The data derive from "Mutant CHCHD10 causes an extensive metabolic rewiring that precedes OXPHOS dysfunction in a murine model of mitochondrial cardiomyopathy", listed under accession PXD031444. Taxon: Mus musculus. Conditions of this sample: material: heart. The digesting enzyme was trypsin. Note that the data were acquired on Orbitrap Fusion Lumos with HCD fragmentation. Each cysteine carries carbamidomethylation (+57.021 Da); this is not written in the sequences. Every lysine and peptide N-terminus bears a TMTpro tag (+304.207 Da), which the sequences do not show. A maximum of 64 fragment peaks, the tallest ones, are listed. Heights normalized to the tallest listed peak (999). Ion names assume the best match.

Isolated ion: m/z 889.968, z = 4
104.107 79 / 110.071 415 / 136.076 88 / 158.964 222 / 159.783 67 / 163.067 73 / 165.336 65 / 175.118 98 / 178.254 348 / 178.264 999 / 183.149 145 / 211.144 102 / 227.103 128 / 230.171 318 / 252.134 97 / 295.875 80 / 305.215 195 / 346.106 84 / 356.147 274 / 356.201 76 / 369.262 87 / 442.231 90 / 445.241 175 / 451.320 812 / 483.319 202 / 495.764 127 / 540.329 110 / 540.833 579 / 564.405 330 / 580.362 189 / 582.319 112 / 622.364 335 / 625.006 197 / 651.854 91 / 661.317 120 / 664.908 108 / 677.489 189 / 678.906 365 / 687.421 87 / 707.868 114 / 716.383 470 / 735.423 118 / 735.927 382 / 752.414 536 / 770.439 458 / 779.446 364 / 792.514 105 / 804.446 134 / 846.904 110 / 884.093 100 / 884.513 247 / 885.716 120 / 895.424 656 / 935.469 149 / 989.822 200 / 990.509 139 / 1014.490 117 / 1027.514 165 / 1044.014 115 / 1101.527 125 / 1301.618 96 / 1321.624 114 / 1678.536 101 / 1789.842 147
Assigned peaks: 451.320 = y1 +K, 580.362 = y2 +E, 752.414 = y4 +GD, 445.241 = y5++ +H, 495.764 = y6++ +T, 1321.624 = y9 +DTN[Deamidated], 661.317 = y9++, 846.904 = y12++ +EEI, 1789.842 = y13 +P, 895.424 = y13++, 1044.014 = y16++ +SPL, 369.262 = b1++ +K, 483.319 = b3++ +LD, 540.833 = b4++ +D, 622.364 = b5++ +Y, 678.906 = b6++ +L, 735.927 = b7++ +N, 779.446 = b8++ +S, 884.513 = b10++ +PL, 770.439 = b8-H2O++, 885.716 = p-NH3++++, 183.149 = int(PL-CO), 211.144 = int(PL), 227.103 = int(PE), 356.147 = int(PEE), 110.071 = immonium H, 136.076 = immonium Y, 305.215 = whole tag
Assignment: KLDDYLNSPLPEEIDTN[Deamidated]THGDEK - 95%
Mods: deamidation on N17
Calculated monoisotopic mass: 3555.8402 Da
Bonds covered: 15 of 22
Protein match: Chloride intracellular channel protein 5 (Clic5, Q8BXK9)
Protein positions: 147-169
Residues whose order the peaks leave open: L2-D3, P9-L10, E12-I14, D15-N17, G20-D21